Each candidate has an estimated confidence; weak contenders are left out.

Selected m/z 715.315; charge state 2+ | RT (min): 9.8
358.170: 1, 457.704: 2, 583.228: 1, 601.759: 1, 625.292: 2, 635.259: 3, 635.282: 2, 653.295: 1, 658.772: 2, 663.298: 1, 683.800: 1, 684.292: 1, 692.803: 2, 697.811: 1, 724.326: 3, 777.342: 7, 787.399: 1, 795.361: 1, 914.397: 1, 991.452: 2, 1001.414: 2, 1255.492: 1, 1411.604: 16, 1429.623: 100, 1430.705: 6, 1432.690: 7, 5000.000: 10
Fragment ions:
y5 635.259
y7 777.342
y8 914.397
y8^2 457.704
y9 1001.414
y12^2 658.772
b6 653.295
b7 724.326
b8 795.361
b12 1255.492
b6-H2O 635.282
a6 625.292
precursor 1429.623
Rank 1: LDEASHAADESER [strong, 90%]
Modified residues: none
Molecular formula: C56H88N18O26
Explained intensity: 71%
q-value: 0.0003
Stretches of unproven order: D2-A4, D9-E12

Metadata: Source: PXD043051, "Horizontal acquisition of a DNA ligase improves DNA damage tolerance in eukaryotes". The analysed material came from Adineta vaga. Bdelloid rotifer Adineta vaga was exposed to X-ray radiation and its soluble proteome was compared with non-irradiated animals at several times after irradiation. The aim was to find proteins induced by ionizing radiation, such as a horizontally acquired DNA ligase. The proteins underwent trypsin digestion. Run on timsTOF Pro.